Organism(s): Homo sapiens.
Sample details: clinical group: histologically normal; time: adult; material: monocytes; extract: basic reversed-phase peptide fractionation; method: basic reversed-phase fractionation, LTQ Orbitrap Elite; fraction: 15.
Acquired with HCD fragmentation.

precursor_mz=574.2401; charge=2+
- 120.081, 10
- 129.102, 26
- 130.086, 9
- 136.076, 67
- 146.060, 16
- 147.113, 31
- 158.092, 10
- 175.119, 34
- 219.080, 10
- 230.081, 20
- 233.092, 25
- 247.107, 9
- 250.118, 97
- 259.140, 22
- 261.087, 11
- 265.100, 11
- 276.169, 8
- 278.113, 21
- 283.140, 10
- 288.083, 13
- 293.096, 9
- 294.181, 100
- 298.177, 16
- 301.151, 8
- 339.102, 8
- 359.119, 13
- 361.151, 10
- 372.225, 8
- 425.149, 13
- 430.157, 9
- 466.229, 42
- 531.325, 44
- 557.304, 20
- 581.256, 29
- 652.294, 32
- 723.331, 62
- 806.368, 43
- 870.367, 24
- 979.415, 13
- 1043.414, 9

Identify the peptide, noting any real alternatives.
NYM[+15.9949]AADGDFK (prob. 99%)

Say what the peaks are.
y(2) = 294.181, a(2) = 250.118, imm. Y = 136.076, y(7) = 723.331, y(8)-CH4SO = 806.368, y(4) = 466.229, y(6) = 652.294, y(1) = 147.113, y(5) = 581.256, y(1)-H2O = 129.102, y(8) = 870.367, b(2) = 278.113, DGD internal = 288.083, ADGD internal = 359.119, b(3) = 425.149, b(2)-NH3 = 261.087, M[+15.9949]A internal = 219.080, imm. F = 120.081, b(3)-CH4SO = 361.151, y(1)-NH3 = 130.086, y(2)-H2O = 276.169